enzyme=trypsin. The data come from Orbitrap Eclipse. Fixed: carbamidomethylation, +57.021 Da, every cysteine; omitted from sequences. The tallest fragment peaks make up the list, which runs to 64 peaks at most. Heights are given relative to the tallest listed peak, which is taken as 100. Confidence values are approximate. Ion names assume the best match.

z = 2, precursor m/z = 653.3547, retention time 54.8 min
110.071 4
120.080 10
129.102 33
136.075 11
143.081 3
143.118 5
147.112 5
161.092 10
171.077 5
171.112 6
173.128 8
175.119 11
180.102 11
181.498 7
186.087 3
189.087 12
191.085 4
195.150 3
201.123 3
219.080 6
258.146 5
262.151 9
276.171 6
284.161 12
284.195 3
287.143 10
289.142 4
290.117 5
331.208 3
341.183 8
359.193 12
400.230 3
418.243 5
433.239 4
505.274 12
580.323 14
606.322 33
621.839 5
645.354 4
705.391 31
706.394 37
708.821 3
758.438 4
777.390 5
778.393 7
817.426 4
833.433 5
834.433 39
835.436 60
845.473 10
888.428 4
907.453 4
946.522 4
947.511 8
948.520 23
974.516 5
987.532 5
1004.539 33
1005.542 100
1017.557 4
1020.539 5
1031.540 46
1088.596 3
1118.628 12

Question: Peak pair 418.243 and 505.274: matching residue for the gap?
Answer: Here the gap is 87.031, a match for serine (S) with its residue mass of 87.032.

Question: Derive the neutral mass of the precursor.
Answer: Multiplying (m/z − 1.00728) by 2 gives a neutral mass of 1304.695 Da.

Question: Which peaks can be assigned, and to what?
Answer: 175.119 y1 +R, 331.208 y3 +GV, 418.243 y4 +S, 505.274 y5 +S, 606.322 y6 +T, 705.391 y7 +V, 834.433 y8 +E, 947.511 y9 +L, 1004.539 y10 +G, 189.087 b2 +TS, 359.193 b4 +IG, 400.230 y4-H2O, 171.077 b2-H2O, 284.161 b3-H2O, 341.183 b4-H2O, 161.092 a2, 258.146 internal SIG, 284.195 internal IGL

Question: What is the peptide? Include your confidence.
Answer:
#1 TSIGLEVTSSGVR	99%

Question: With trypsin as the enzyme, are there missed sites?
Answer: Missed sites: 0.

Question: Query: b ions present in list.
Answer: b2 and b4.

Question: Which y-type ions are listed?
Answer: y1, y3, y4, y5, y6, y7, y8, y9 and y10.